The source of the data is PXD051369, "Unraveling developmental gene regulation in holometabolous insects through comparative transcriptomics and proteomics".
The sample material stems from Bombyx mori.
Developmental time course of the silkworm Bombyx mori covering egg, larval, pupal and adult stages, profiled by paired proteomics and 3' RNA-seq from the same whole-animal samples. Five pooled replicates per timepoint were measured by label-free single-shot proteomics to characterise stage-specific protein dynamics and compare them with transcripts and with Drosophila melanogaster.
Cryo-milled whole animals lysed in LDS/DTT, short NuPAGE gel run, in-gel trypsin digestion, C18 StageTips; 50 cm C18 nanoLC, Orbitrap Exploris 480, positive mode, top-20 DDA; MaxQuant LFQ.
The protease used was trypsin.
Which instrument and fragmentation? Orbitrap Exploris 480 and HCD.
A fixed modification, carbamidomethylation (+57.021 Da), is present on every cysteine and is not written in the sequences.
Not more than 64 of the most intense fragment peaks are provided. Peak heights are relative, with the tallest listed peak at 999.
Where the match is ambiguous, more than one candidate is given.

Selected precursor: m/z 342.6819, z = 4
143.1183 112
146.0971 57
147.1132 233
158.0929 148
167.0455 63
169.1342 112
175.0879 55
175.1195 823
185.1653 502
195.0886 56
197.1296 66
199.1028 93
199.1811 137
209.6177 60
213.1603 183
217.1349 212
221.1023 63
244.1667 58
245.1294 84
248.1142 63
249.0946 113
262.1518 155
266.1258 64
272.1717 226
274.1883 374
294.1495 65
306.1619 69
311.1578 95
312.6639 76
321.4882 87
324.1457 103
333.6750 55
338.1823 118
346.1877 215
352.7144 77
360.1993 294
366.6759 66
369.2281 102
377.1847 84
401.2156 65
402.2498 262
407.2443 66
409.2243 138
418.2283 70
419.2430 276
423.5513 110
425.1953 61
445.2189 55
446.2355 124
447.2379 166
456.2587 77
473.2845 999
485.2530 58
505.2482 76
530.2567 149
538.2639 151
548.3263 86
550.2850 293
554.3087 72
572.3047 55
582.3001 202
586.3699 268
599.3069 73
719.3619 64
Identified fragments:
175.1195  y1
306.1619  y2
419.2430  y3
550.2850  y4
599.3069  y9²⁺
423.5513  y10³⁺
456.2587  b4
158.0929  y1-NH3
143.1183  a2
338.1823  prec-H2O⁴⁺
Best candidate: VAERPQHMLMR - high
Modified residues: none
Theoretical neutral mass: 1366.6962 Da
Share of listed intensity explained: 22%
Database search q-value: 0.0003
Protein's organism: Bombyx mori
Observed mass: 1366.698 Da